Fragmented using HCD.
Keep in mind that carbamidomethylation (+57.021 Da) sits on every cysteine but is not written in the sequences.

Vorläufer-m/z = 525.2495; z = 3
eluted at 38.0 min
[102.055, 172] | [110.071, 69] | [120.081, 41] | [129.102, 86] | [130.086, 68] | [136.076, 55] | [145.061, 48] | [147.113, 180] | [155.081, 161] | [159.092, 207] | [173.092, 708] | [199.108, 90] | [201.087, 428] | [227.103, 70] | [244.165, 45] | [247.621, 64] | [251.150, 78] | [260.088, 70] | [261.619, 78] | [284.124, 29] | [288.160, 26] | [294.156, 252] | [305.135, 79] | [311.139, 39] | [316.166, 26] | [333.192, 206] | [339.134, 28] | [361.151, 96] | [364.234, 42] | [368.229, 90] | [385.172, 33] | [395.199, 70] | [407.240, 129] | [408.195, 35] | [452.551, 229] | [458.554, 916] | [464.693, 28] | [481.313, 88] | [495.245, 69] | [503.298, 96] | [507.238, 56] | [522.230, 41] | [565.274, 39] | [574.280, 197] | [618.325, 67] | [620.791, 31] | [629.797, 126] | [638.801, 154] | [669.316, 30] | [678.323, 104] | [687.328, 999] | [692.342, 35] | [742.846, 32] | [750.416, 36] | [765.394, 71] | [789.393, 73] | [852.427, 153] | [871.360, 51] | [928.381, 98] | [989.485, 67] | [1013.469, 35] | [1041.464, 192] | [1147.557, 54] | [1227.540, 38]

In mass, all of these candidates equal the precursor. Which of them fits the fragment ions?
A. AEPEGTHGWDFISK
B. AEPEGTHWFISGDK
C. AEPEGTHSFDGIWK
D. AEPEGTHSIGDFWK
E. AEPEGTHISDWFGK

Answer: C
Matching b and y ions: 9 for A, 9 for B, 13 for C, 11 for D and 9 for E.

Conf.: secure
Assignments: 102.055 is immonium E; 110.071 is immonium H; 120.081 is immonium F; 129.102 is y1-H2O; 130.086 is y1-NH3; 147.113 is y1; 159.092 is immonium W; 173.092 is a2; 199.108 is int(EP-CO); 201.087 is b2; 227.103 is int(EP); 284.124 is int(PEG); 316.166 is y2-NH3; 333.192 is y2; 385.172 is int(PEGT); 458.554 is y12+++; 495.245 is y8++; 503.298 is y4; 522.230 is int(PEGTH); 565.274 is y10-H2O++; 574.280 is y10++; 618.325 is y5; 629.797 is y11-H2O++; 638.801 is y11++; 678.323 is y12-H2O++; 687.328 is y12++; 742.846 is y13-H2O++; 765.394 is y6; 852.427 is y7; 989.485 is y8; 1147.557 is y10